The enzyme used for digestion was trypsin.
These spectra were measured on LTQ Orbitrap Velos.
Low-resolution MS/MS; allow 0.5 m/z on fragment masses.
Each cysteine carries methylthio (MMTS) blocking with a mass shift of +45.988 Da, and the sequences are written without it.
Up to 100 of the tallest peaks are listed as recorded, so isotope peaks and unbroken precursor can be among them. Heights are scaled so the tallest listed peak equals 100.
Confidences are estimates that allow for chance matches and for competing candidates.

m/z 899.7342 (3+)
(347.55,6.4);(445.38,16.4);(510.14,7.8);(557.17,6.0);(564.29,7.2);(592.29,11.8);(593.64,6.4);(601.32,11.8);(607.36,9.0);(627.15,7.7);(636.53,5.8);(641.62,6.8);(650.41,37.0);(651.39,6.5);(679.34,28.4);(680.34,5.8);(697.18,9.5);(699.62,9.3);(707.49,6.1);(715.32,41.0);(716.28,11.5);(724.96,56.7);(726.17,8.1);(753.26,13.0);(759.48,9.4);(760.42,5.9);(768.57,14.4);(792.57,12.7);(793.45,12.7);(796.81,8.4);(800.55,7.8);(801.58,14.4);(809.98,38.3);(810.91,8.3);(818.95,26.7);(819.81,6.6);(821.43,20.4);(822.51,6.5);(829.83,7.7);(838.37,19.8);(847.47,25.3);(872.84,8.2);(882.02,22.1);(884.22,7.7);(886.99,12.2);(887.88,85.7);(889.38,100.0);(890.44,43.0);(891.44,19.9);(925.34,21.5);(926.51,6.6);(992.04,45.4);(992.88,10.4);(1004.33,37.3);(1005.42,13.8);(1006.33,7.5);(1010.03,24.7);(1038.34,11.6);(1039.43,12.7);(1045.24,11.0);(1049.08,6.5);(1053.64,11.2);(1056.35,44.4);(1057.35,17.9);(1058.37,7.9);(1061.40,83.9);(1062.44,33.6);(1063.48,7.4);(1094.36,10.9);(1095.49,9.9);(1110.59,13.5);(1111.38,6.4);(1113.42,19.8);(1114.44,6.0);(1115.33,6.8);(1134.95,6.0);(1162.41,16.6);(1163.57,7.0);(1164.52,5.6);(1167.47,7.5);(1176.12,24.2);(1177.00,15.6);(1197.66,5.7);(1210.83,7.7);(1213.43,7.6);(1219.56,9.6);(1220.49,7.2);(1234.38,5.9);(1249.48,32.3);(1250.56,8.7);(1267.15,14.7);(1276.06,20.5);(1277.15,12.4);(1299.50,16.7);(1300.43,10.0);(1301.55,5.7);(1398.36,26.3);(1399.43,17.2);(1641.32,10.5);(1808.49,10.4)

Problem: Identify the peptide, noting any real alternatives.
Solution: {"ERWENPLMGWCSTGDPLSNMSLK": "secure"}

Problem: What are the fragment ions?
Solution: 889.38: y8; 1061.40: y10; 724.96: b11(2+); 992.04: y18(2+); 1056.35: b8; 890.44: y8+i; 715.32: b5; 809.98: b13-H2O(2+); 1004.33: y9; 650.41: b10(2+); 1062.44: y10+i; 1249.48: y12; 679.34: y6; 818.95: b13(2+); 1398.36: y13; 847.47: b14(2+); 1010.03: b17(2+); 1176.12: b20(2+); 925.34: b7; 1276.06: b22(2+); 821.43: y15(2+); 838.37: b14-H2O(2+); 1113.42: b9 or y20(2+); 1057.35: b8+i; 1399.43: y13+i; 1299.50: b10; 1162.41: y11; 445.38: y8(2+); 1267.15: b22-H2O(2+); 768.57: b12(2+); 1005.42: y9+i; 1110.59: b19(2+); 1039.43: b8-NH3; 886.99: y16(2+); 592.29: y5; 1038.34: b8-H2O; 716.28: b5+i; 1053.64: b18(2+); 1808.49: b15; 1300.43: b10+i; 1219.56: b21(2+); 697.18: b5-H2O; 699.62: y13(2+); 1250.56: y12+i; 1163.57: y11+i; 926.51: b7+i; 1049.08: y19(2+); 557.17: b9(2+); 680.34: y6+i

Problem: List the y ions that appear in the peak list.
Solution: y5, y6, y8, y9, y10, y11, y12, y13, y15, y16, y18 and y19.